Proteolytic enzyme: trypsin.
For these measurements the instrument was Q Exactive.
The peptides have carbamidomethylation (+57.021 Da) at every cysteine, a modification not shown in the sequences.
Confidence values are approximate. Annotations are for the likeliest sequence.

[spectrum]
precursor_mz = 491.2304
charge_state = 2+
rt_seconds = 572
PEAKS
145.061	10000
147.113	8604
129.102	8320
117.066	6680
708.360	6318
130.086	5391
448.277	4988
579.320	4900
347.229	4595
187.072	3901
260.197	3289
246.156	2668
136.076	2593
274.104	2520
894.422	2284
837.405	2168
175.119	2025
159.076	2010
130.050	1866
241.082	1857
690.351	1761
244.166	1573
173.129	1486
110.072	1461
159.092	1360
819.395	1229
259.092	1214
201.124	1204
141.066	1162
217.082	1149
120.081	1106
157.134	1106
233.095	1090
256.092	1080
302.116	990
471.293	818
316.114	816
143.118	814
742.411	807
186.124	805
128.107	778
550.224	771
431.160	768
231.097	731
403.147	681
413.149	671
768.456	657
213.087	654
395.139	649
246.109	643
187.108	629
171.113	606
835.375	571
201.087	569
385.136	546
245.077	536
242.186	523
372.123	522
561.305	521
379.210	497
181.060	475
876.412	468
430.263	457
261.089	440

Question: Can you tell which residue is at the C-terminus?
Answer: K = lysine.

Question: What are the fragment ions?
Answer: y1 = 147.11, y2 = 260.20, y3 = 347.23, y4 = 448.28, y5 = 579.32, y6 = 708.36, y7 = 837.41, y8 = 894.42, b2 = 145.06, b3 = 274.10, b4 = 403.15, y1-H2O = 129.10, y1-NH3 = 130.09, y2-H2O = 242.19, y4-H2O = 430.26, y5-H2O = 561.31, y6-H2O = 690.35, y7-H2O = 819.40, y8-H2O = 876.41, b3-H2O = 256.09, b4-H2O = 385.14, a2 = 117.07, a3 = 246.11, GE-CO internal = 159.08, SL-CO internal = 173.13, GE internal = 187.07, SL internal = 201.12, EE-CO internal = 231.10, MT internal = 233.10, EE-H2O internal = 241.08, EE internal = 259.09, EM internal = 261.09, GEE internal = 316.11

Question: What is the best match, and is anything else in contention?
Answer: SGEEMTSLK - high, 99%

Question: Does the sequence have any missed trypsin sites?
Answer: No, none.